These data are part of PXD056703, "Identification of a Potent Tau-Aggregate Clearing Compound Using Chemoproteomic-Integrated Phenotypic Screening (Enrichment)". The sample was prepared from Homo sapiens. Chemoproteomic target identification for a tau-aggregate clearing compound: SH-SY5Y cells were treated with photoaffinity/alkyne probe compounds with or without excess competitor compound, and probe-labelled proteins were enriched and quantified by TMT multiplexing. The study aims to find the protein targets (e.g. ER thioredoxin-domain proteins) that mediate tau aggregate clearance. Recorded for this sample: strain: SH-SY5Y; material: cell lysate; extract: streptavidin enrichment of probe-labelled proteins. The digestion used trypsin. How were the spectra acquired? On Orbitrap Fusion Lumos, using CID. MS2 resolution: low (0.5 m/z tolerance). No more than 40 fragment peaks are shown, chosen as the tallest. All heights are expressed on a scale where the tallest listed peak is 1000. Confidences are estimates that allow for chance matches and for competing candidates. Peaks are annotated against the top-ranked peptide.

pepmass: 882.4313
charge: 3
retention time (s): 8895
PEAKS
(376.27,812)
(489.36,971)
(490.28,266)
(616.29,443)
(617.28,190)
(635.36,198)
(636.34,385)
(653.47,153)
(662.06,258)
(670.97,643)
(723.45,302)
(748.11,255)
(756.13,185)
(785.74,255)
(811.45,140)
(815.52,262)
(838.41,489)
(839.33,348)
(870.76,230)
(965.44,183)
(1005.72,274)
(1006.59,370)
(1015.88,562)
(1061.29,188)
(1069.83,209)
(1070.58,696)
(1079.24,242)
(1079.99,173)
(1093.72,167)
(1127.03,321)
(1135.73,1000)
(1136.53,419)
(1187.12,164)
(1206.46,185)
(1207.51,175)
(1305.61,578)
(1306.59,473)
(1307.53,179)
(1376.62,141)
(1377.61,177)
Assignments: y1 = 376.27, y2 = 489.36, y3 = 636.34, y4 = 723.45, y5 = 838.41, y9 2+ = 635.36, y10 2+ = 670.97, y12 2+ = 756.13, y16 2+ = 965.44, y17 2+ = 1015.88, y19 2+ = 1093.72, b6 = 616.29, b12 = 1206.46, b13 = 1305.61, b13 2+ = 653.47, b14 = 1376.62, b17 2+ = 811.45, b20 2+ = 1005.72, b21 2+ = 1079.24, b22 2+ = 1135.73, y6-H2O or y17-H2O 2+ = 1006.59, y2 isotope = 490.28, b6 isotope = 617.28, b12 isotope = 1207.51, b13 isotope = 1306.59
Likeliest peptide: VSC(cam)LGVTDDGMAVATGSWDSFLK(tmt)
P(correct): 0.99
Mods: carbamidomethylation on C3 and a TMT 6/10/11-plex tag on K23
Molecular formula: C112[13C]4H182N27[15N]O38S2
Matched intensity: 70%
Bond coverage: 13 of 22
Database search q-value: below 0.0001
Residues the ladder does not order: V1-L4, G5-V6, D8-M11, T15-S17